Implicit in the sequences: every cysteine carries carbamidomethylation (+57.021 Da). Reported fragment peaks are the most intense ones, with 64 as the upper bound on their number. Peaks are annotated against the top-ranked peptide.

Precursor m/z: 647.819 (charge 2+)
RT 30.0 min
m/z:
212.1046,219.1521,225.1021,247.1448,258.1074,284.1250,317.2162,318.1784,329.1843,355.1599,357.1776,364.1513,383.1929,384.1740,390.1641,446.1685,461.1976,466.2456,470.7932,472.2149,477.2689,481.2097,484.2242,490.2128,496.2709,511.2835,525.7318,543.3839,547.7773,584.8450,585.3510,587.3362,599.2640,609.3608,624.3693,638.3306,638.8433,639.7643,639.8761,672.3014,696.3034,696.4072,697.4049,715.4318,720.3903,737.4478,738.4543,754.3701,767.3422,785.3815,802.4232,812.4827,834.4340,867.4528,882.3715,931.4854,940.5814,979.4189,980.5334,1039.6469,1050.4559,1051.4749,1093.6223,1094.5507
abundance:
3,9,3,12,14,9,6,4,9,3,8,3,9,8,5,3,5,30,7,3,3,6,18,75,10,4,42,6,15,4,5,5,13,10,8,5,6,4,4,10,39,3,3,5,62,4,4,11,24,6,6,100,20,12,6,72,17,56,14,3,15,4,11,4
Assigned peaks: 364.1513 is b(3), 390.1641 is int. PYE, 461.1976 is b(4), 466.2456 is y(8)++, 472.2149 is int. YPNP, 547.7773 is y(9)++, 672.3014 is b(6), 720.3903 is y(6), 834.4340 is y(7), 931.4854 is y(8), 1094.5507 is y(9)
First choice: EAYPNPYEALK
Match confidence: 0.99
PTMs: none
Molecular formula: C60H87N13O19
Calculated monoisotopic mass: 1293.6241 Da
Share of listed intensity explained: 25%
Cleavages seen: 5 of 10
Measured neutral mass: 1293.623 Da
Residues the ladder does not order: E1-A2, Y7-K11

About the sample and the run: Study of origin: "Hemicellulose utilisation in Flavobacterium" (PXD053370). The sample originates from Flavobacterium sp. F52. Whole-cell proteomics of Flavobacterium strains grown on xyloglucan versus glucose as sole carbon source to identify the machinery for xyloglucan utilisation. Triplicate cultures were compared by label-free quantification, revealing an induced polysaccharide utilisation locus (XyGUL). Recorded for this sample: material: whole cells; medium: minimal A medium with glucose. Proteins were digested with trypsin. Acquired on Orbitrap Fusion.